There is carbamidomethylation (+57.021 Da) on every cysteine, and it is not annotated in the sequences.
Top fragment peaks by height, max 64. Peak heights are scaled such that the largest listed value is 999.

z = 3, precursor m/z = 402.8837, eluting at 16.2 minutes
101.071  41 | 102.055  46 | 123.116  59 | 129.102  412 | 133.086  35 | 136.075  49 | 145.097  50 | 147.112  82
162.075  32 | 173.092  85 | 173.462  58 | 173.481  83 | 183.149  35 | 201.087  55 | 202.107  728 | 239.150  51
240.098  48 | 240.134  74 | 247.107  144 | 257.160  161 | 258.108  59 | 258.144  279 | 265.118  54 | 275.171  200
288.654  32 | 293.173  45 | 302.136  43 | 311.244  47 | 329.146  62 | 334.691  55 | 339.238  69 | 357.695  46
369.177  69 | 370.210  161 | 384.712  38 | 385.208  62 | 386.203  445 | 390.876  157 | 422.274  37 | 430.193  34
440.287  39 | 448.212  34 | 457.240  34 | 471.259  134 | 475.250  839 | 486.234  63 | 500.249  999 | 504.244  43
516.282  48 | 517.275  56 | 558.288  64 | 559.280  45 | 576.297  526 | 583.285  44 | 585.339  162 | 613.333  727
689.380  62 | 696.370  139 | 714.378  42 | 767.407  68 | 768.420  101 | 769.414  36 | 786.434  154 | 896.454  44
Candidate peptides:
1. EYKPLTAEQK (prob. 0.99)
Mass error: +0.1 ppm
Bonds covered: 6 of 9
Protein match: Reticulon-like protein (rtn1, B6JZ25)
Location: 212-221
Taxon: Schizosaccharomyces japonicus
Cleavage: one end was not made by the enzyme
Residues the ladder does not order: E1-K3, A7-E8
Fragment assignments: Imm-Q at 101.071, a1 at 102.055, y1-H2O at 129.102, Imm-Y at 136.075, internal TA-CO at 145.097, y1 at 147.112, internal TA at 173.092, internal AE at 201.087, internal EQ-H2O at 240.098, y2-H2O at 257.160, internal EQ at 258.108, y2-NH3 at 258.144, a2 at 265.118, y2 at 275.171, y5^2 at 288.654, internal TAE at 302.136, internal AEQ at 329.146, internal KPL at 339.238, b6-H2O^2 at 357.695, y7-H2O^2 at 384.712, y7-NH3^2 at 385.208, y3-H2O at 386.203, internal TAEQ at 430.193, internal KPLT at 440.287, y4-H2O at 457.240, y4 at 475.250, b4-H2O at 500.249, y5-H2O at 558.288, y5 at 576.297, b5-H2O at 613.333, y6 at 689.380, b6-H2O at 714.378, y7-H2O at 768.420, y7-NH3 at 769.414, y7 at 786.434

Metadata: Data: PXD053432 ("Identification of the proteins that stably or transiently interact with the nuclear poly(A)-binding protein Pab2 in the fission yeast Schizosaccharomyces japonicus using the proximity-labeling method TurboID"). Sample organism: Schizosaccharomyces japonicus. Cells lysed in RIPA buffer; biotinylated proteins captured on streptavidin beads, trypsin-digested, desalted on SOLAµ plates; label-free nanoLC-MS/MS (Easy-nLC 1200, 60-min C18 gradient) on Orbitrap Fusion; MaxQuant search. Conditions of this sample: material: vegetative cells; genotype: Pab2-TurboID fusion; treatment: bait: Pab2-TurboID proximity labeling; extract: streptavidin enrichment of biotinylated proteins. Enzyme: trypsin. For these measurements the instrument was Orbitrap Fusion and fragmentation was done by HCD.